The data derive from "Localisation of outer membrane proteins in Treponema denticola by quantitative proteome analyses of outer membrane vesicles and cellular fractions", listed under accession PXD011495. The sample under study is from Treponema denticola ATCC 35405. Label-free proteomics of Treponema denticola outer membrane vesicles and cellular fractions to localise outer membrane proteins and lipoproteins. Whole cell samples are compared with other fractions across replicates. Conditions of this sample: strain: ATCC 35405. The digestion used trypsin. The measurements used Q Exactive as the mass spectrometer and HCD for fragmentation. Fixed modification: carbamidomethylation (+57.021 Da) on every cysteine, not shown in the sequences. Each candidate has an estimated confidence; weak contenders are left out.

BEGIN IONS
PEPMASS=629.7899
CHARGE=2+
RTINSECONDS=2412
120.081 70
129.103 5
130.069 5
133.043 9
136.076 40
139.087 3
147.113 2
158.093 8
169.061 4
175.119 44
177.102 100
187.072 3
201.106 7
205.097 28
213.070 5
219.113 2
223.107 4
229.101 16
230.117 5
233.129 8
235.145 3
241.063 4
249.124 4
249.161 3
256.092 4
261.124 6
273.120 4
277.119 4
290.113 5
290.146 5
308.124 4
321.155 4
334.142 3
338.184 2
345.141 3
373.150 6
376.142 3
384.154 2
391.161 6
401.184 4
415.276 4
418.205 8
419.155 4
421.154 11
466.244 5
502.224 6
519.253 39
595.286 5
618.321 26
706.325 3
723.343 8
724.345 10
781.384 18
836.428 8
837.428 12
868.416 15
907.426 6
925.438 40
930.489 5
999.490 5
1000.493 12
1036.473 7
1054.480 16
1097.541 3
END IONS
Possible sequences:
1. GFEGSYVTQDR (0.99)
Modifications: none
Calculated mass: 1257.5626 Da
Error: +2.1 ppm
Explained intensity: 72%
From protein: Sporulation related repeat protein (TDE_1639, Q73M70)
Protein's organism: Treponema denticola
Measured neutral mass: 1257.565 Da
Fragment annotation:
imm F	120.081
imm Y	136.076
y1-NH3	158.093
int. EG-H2O	169.061
y1	175.119
a2	177.102
int. EG	187.072
b2	205.097
int. FE-CO	249.124
y2-NH3	273.120
int. FE	277.119
int. GSY-H2O	290.113
y2	290.146
int. GSY	308.124
b3	334.142
int. TQD	345.141
b4-H2O	373.150
b4	391.161
y3	418.205
y4-NH3	502.224
y4	519.253
y5	618.321
y6	781.384
y7	868.416
y8-H2O	907.426
y8	925.438
y9-H2O	1036.473
y9	1054.480